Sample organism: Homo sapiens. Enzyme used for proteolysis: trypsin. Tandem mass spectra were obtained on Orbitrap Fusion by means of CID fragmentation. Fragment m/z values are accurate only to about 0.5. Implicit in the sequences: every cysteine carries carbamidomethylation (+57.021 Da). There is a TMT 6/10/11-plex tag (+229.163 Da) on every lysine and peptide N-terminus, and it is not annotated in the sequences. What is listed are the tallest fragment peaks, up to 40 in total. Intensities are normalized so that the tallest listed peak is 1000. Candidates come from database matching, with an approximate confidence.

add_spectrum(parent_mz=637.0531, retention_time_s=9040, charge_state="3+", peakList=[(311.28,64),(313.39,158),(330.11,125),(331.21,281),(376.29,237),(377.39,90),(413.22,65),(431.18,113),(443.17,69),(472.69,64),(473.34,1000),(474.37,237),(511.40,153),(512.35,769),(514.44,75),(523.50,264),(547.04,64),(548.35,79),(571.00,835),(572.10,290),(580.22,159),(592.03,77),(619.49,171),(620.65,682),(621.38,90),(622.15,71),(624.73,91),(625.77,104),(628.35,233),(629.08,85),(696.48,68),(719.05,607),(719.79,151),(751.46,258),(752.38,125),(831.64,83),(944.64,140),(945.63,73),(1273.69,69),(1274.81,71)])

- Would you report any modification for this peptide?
  None to report.

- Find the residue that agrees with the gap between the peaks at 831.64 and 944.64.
  The spacing of 113.00 matches leucine or isoleucine (L/I), whose residue mass is 113.08.

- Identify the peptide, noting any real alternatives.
    FLDILLTLDYPK (very strong)

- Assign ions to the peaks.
  y1 376.29
b6^2 472.69
y2 473.34
y2 M+1 474.37
b7-H2O^2 514.44
b7^2 523.50
b8-H2O^2 571.00
b8^2 580.22
y3-NH3 619.49
b9-H2O^2 628.35
b10^2 719.05
y4 751.46
y4 M+1 752.38
b5 831.64
b6 944.64
b6 M+1 945.63
b9 1273.69

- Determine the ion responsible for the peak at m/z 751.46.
  Assignment for m/z 751.46: y4, i.e. the last 4 residues (DYPK), charge 1+.

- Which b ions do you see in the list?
  b5, b6, b7, b8, b9 and b10.

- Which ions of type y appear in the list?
  y1, y2 and y4.